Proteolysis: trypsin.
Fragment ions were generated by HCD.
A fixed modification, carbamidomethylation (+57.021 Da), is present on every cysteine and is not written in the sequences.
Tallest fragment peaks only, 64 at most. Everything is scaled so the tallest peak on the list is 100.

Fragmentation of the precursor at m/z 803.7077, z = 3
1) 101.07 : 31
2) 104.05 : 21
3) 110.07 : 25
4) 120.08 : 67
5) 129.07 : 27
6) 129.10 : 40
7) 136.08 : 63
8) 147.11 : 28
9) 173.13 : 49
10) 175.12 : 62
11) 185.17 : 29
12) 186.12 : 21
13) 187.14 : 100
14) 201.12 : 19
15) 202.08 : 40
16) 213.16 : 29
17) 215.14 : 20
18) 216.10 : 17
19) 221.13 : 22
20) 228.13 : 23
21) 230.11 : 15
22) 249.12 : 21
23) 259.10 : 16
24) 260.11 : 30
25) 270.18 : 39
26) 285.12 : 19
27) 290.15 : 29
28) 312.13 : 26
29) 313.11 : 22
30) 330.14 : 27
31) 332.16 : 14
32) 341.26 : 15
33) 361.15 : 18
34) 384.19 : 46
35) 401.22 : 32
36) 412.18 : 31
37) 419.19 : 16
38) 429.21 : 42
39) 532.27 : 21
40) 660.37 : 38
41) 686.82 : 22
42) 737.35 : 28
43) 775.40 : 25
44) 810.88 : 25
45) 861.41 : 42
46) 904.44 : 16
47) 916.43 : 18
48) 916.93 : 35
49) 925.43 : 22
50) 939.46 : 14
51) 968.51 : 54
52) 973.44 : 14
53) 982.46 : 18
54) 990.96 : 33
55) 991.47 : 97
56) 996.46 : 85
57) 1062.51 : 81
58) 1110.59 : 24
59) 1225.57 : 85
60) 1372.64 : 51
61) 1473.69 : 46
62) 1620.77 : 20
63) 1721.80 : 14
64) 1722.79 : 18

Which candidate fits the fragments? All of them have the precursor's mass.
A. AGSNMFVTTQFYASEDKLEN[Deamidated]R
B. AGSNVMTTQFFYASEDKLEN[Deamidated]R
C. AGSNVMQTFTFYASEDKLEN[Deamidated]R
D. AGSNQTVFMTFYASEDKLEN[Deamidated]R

C, that is, AGSNVMQTFTFYASEDKLEN[Deamidated]R. b and y ions matched in the spectrum: 15 for A, 18 for B, 24 for C and 17 for D.

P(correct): 0.99
Peak identities:
y1 175.12
y2 290.15
y3 419.19
y4 532.27
y5 660.37
y6 775.40
y7 904.44
y8 991.47
y9 1062.51
y10 1225.57
y11 1372.64
y11++ 686.82
y12 1473.69
y12++ 737.35
y13 1620.77
y13++ 810.88
y14 1721.80
y14++ 861.41
y15++ 925.43
y16++ 990.96
b2 129.07
b3 216.10
b4 330.14
b5 429.21
y15-H2O++ 916.43
y15-NH3++ 916.93
y16-NH3++ 982.46
b4-H2O 312.13
b4-NH3 313.11
b5-NH3 412.18
a2 101.07
a5 401.22
int. SN 202.08
int. TF-CO 221.13
int. QT 230.11
int. TF 249.12
int. GSN 259.10
int. MQ 260.11
M immonium 104.05
F immonium 120.08
Y immonium 136.08
y14 13C 1722.79